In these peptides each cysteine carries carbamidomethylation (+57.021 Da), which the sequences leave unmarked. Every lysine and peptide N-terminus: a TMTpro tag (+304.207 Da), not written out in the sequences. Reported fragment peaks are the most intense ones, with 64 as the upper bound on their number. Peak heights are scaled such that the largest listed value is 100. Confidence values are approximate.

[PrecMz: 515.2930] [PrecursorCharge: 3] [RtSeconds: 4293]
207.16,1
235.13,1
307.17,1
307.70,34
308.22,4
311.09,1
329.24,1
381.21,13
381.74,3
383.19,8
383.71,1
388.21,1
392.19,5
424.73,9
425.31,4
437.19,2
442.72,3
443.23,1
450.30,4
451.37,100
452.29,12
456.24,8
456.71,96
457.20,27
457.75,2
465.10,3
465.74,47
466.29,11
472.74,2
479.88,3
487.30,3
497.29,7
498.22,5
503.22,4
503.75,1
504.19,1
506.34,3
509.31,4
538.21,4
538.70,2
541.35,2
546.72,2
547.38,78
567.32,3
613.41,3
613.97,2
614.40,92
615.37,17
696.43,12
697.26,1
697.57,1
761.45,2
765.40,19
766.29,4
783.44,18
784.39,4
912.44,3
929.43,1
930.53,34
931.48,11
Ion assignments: {"307.70": "y2²⁺", "381.21": "y3²⁺", "383.19": "b4-H2O²⁺", "392.19": "b4²⁺", "424.73": "y4²⁺", "451.37": "y1", "452.29": "y1 M+1", "456.71": "b5-H2O²⁺", "465.74": "b5²⁺", "547.38": "b6²⁺", "567.32": "b2", "614.40": "y2", "615.37": "y2 M+1", "696.43": "b3", "697.26": "b3 M+1", "761.45": "y3", "765.40": "b4-H2O", "766.29": "b4-H2O M+1", "783.44": "b4", "784.39": "b4 M+1", "912.44": "b5-H2O", "930.53": "b5", "931.48": "b5 M+1"}
Match: YVESFYK (99%)
PTMs: only the fixed ones
Theoretical neutral mass: 1542.8579 Da
Mass error: -0.5 ppm
Explained intensity: 83%
Bonds covered: 5 of 6
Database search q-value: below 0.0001
Order taken from the database: Y1-V2

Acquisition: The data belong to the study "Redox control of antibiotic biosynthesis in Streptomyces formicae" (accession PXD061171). The sample analysed here came from Streptomyces formicae. Protein digestion was performed with trypsin. Instrument: Orbitrap Eclipse; fragmentation: CID. The fragment scans are low resolution (about ±0.5 m/z).